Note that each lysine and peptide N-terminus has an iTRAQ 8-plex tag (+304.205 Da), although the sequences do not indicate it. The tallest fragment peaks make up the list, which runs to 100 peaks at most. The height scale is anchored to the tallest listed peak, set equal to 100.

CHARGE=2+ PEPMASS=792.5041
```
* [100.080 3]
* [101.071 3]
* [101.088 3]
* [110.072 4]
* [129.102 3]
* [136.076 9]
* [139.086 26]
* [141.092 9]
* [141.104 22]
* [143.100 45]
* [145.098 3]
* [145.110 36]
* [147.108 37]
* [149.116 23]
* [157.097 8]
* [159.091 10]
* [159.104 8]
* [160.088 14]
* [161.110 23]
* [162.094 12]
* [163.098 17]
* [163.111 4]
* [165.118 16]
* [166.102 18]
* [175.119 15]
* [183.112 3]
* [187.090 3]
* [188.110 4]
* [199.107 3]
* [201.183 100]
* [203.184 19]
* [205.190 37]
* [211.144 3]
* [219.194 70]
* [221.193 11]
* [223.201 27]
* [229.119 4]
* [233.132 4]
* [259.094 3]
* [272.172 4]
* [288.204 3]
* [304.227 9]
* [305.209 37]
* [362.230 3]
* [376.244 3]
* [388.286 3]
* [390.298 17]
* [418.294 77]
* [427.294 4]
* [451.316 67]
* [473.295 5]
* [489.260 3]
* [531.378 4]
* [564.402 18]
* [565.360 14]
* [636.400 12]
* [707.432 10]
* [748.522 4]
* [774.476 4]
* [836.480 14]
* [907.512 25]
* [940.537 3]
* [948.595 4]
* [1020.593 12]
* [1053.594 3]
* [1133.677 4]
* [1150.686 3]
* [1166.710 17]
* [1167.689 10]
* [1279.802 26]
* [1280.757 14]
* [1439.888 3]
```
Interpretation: IFAAEAILK (almost certain)
Monoisotopic mass: 1582.9908 Da; Error: +1.8 ppm; Intensity explained: 30%; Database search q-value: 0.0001; Source protein: Chromobox homolog 6a (A0A3Q1F233); Position in protein: 10-18; Neutral mass: 1582.994 Da
Ions assigned:
| m/z | ion |
|---|---|
| 451.316 | y1 |
| 564.402 | y2 |
| 748.522 | y4 |
| 948.595 | y6 |
| 1166.710 | y8 |
| 418.294 | b1 |
| 565.360 | b2 |
| 636.400 | b3 |
| 707.432 | b4 |
| 836.480 | b5 |
| 907.512 | b6 |
| 1020.593 | b7 |
| 1133.677 | b8 |
| 390.298 | a1 |
| 305.209 | tag ion |

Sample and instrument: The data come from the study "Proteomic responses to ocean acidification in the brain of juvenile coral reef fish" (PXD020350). This one is from Acanthochromis polyacanthus. Digestion of the proteins employed trypsin. These spectra were measured on Q Exactive HF.